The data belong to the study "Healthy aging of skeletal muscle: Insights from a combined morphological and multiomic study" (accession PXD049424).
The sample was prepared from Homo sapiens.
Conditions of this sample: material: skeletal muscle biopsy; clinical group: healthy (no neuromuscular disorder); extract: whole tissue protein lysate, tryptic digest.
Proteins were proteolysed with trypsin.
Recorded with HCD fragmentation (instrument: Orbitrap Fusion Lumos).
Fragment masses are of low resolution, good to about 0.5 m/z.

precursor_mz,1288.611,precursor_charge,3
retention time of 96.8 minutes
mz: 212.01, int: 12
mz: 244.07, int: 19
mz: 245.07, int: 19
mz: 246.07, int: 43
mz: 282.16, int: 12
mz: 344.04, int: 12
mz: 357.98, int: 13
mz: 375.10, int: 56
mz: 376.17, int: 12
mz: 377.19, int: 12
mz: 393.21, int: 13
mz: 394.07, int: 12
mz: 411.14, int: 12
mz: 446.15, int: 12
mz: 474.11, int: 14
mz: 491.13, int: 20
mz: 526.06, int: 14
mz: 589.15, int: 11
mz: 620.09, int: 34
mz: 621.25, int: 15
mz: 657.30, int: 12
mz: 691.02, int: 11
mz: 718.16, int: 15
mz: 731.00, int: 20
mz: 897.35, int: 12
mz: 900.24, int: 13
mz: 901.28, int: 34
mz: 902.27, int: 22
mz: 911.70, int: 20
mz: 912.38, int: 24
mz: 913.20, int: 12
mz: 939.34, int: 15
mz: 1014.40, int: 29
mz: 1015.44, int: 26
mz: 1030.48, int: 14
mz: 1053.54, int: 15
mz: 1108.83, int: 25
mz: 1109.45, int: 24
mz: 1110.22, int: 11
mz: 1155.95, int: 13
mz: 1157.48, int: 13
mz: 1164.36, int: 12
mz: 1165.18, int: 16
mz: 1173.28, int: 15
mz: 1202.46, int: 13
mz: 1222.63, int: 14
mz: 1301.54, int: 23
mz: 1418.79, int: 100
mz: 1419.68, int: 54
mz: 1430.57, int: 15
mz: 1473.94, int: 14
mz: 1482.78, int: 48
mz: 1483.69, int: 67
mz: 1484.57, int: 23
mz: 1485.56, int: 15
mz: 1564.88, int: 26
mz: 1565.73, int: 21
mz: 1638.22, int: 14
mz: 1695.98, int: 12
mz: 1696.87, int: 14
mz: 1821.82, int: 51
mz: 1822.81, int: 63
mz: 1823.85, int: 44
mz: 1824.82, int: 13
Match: MNEVDFYEPFMDEPIAIPN[Deamidated]KPYTEEELVEFVK [uncertain, 55%]; else MNEVDFYEPFMDEPIAIPNKPYTEEELVEFVK via the M+1 peak [outside chance, 10%]
Neutral mass: 3862.811 Da
Fragment ions, assuming the first: 1418.79 y24^2 | 1483.69 y25^2 | 1822.81 y15 | 375.10 b3 | 1482.78 y12 | 1823.85 y15 isotope | 246.07 y2 or b2 | 1564.88 y26^2 | 1109.45 y19^2 | 718.16 b6-H2O | 474.11 b4 | 1222.63 y10 | 1638.22 y27^2 | 393.21 y3 | 357.98 b3-NH3 | 1695.98 y28^2 | 446.15 a4 | 376.17 b3 isotope | 589.15 b5